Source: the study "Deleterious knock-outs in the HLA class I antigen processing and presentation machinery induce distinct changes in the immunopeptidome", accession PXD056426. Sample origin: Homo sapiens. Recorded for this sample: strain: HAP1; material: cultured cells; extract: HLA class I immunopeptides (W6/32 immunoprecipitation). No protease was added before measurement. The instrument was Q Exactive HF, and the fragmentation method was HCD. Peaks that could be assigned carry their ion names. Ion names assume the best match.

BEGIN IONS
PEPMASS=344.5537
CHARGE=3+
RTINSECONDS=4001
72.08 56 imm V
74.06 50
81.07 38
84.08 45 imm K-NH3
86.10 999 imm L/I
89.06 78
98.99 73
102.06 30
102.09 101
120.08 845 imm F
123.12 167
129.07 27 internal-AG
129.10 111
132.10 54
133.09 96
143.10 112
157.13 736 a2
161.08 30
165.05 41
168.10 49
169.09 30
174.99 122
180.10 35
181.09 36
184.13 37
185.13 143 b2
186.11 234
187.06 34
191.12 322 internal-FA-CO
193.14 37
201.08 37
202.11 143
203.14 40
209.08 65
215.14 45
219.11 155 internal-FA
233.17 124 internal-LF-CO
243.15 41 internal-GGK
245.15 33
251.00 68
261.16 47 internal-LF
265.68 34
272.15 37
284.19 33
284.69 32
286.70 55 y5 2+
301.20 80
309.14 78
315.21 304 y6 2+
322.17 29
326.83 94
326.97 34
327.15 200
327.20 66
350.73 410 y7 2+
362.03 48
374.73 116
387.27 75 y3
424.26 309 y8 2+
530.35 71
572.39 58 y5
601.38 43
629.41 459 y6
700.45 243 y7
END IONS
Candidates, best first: {"ALFAGGKLRV": "99%"}
Molecular formula: C48H82N14O11
Monoisotopic mass: 1030.6287 Da
Backbone bonds with an ion: 5 of 9
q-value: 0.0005
Species: Homo sapiens
Precursor neutral mass: 1030.639 Da
Residues the ladder does not order: A1-L2, G6-K7, L8-V10